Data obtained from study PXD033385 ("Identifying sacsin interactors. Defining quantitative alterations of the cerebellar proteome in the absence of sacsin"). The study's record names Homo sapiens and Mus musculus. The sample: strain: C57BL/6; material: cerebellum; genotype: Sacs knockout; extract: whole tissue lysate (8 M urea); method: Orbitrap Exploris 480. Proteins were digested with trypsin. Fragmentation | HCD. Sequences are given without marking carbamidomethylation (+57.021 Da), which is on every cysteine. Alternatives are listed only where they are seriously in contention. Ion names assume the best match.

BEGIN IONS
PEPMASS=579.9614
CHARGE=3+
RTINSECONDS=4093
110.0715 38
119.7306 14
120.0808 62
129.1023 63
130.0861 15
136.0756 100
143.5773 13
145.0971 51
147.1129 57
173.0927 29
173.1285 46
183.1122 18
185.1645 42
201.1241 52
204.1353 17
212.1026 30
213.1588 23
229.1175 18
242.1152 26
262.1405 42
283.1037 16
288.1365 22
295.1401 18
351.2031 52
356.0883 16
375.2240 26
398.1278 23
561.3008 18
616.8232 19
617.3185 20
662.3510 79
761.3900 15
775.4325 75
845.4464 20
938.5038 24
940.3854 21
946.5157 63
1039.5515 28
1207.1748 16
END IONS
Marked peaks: 147.1129: y1 +K, 262.1405: y2 +D, 375.2240: y3 +I, 561.3008: y4 +W, 662.3510: y5 +T, 775.4325: y6 +I, 938.5038: y7 +Y, 1039.5515: y8 +T, 173.0927: b2 +AT, 129.1023: y1-H2O, 130.0861: y1-NH3, 616.8232: y10-H2O++, 617.3185: y10-NH3++, 242.1152: b3-H2O, 145.0971: a2, 173.1285: int SI-CO, 183.1122: int SI-H2O, 201.1241: int SI, 212.1026: int PN, 229.1175: int ID, 288.1365: int TW, 136.0756: imm. Y
Potential peptides:
- ATSIDPNTYITWIDK	almost certain
Elemental formula: C79H120N18O26 | Calculated mass: 1736.8621 Da | Matched intensity: 65% | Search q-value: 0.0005 | Order not fixed by the main ion series: A1-T2, S3-N7